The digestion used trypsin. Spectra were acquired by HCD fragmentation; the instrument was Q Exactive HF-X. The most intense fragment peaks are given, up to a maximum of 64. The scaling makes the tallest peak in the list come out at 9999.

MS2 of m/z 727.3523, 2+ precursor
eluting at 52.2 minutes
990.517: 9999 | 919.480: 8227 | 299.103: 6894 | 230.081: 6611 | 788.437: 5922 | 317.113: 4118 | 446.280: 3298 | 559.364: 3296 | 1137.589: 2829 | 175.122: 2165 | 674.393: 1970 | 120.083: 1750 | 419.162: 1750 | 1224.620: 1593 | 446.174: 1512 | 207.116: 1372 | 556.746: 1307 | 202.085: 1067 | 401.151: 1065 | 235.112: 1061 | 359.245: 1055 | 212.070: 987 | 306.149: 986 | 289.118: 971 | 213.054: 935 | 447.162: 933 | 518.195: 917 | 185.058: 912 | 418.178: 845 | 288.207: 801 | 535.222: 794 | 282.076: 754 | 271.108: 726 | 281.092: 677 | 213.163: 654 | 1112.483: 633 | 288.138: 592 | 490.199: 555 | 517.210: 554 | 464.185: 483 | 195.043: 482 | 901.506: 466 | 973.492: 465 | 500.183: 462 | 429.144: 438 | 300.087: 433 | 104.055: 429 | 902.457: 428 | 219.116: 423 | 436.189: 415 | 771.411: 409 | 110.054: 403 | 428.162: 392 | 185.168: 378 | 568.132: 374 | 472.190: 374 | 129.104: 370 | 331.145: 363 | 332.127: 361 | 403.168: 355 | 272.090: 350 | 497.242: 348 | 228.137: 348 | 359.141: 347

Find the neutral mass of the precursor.
Multiplying (m/z − 1.00728) by 2 gives a neutral mass of 1452.690 Da.

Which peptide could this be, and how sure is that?
  DNSFAMNDISALR (secure)

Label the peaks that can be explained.
175.122 = y1, 288.207 = y2, 359.245 = y3, 446.280 = y4, 559.364 = y5, 674.393 = y6, 788.437 = y7, 919.480 = y8, 990.517 = y9, 1137.589 = y10, 1224.620 = y11, 230.081 = b2, 317.113 = b3, 464.185 = b4, 535.222 = b5, 771.411 = y7-17, 902.457 = y8-17, 973.492 = y9-17, 212.070 = b2-18, 213.054 = b2-17, 299.103 = b3-18, 300.087 = b3-17, 446.174 = b4-18, 517.210 = b5-18, 518.195 = b5-17, 202.085 = a2, 289.118 = a3, 436.189 = a4, 207.116 = internal SF-28, 219.116 = internal FA, 235.112 = internal SF, 288.138 = internal SFA-18, 306.149 = internal SFA, 104.055 = M immonium, 120.083 = F immonium

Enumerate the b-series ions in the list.
b2, b3, b4 and b5.

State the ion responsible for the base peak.
The peak at m/z 990.517 is y9: the last 9 residues (AMNDISALR), charge 1+.